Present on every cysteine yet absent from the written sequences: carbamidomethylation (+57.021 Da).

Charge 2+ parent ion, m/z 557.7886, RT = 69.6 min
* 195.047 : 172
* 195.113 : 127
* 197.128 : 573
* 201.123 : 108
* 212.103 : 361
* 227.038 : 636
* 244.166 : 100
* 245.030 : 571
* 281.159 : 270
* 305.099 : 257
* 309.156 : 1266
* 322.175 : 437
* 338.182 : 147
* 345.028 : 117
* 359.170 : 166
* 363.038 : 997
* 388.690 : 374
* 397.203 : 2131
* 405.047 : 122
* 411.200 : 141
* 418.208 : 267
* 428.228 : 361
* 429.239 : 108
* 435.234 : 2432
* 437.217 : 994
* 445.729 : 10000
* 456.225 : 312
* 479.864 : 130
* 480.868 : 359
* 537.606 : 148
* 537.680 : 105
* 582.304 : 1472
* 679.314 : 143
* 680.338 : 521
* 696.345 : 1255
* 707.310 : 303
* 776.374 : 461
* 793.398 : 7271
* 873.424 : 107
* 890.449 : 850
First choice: [-17.0265]-QLPPNFPYR
Probability correct: 0.99
Mods: cyclisation to pyroglutamate on the N-terminus; Formula: C54H75N13O13; Monoisotopic mass: 1113.5607 Da; Mass error: +1.7 ppm; Precursor neutral mass: 1113.563 Da
Ions assigned:
195.113 PP internal
197.128 a2
212.103 PN internal
309.156 PPN internal
322.175 b3
338.182 y2
359.170 PNF internal
388.690 y6-NH3++
397.203 y6++
418.208 y3-NH3
435.234 y3
437.217 y7-NH3++
445.729 y7++
456.225 PPNF internal
582.304 y4
679.314 y5-NH3
680.338 b6
696.345 y5
776.374 y6-NH3
793.398 y6
873.424 y7-NH3
890.449 y7

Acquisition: In terms of species, the sample is from Homo sapiens. Protease: trypsin. Fragmented using HCD.